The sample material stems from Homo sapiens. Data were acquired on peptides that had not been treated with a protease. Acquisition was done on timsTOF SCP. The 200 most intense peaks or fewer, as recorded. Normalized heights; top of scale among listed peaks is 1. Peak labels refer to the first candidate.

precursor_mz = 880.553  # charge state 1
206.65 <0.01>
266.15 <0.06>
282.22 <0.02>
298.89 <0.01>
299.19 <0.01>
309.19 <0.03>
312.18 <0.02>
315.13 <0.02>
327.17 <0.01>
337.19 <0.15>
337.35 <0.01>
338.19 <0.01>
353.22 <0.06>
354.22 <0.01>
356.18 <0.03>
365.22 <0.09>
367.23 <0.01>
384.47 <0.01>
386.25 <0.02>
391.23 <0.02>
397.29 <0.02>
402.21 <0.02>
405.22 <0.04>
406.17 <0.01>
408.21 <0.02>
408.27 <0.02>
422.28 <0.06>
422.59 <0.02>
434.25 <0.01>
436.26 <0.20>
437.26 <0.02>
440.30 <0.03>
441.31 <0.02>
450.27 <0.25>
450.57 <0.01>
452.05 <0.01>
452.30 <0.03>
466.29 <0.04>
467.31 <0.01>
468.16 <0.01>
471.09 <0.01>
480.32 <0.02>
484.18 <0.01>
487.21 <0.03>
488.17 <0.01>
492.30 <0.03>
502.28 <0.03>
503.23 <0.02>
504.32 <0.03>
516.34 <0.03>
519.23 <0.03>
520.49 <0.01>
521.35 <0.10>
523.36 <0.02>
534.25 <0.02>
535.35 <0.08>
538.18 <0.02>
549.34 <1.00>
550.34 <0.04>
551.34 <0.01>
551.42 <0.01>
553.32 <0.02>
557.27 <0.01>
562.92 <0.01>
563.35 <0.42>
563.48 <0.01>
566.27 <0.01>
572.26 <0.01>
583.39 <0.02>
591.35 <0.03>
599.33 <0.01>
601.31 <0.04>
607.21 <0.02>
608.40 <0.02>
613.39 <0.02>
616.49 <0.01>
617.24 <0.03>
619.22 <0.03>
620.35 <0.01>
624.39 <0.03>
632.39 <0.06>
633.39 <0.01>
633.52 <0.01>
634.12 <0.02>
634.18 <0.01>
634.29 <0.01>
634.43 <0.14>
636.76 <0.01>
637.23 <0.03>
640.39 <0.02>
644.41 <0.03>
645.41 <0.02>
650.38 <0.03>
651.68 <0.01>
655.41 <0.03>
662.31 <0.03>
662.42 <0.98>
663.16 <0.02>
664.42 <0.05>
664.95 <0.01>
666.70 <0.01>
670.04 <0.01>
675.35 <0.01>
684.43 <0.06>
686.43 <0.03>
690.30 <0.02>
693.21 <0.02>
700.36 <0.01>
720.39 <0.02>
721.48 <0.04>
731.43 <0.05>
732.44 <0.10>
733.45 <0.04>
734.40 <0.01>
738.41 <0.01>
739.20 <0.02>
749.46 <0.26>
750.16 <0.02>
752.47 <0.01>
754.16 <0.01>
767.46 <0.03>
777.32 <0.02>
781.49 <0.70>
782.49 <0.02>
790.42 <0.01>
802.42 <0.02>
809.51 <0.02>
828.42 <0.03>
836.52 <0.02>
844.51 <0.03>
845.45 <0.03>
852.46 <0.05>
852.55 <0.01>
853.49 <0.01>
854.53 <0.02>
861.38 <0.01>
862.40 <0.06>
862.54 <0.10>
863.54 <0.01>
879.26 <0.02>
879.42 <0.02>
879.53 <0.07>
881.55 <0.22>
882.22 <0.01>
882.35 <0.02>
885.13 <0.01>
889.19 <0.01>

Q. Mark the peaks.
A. 516.34 is y5+, 684.43 is y7+, 781.49 is y8+, 365.22 is b4+, 436.26 is b5+, 549.34 is b6+, 662.42 is b7+, 749.46 is b8+, 644.41 is b7-H2O+, 408.27 is a5+, 521.35 is a6+, 634.43 is a7+, 862.54 is parent-H2O+, 266.15 is internal PPA, 337.19 is internal PPAA, 353.22 is internal PAAL, 450.27 is internal PPAAL, 563.35 is internal PPAALI, 338.19 is internal PPAA isotope, 354.22 is internal PAAL isotope, 437.26 is b5+ isotope, 550.34 is b6+ isotope, 551.34 is b6+ 2nd isotope, 645.41 is b7-H2O+ isotope, 782.49 is y8+ isotope, 863.54 is parent-H2O+ isotope

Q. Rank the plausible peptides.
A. VPPAALISI
Assignment confidence: confident

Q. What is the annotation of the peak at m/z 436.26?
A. It is b5+ at m/z 436.26: the first 5 residues (VPPAA), charge 1+.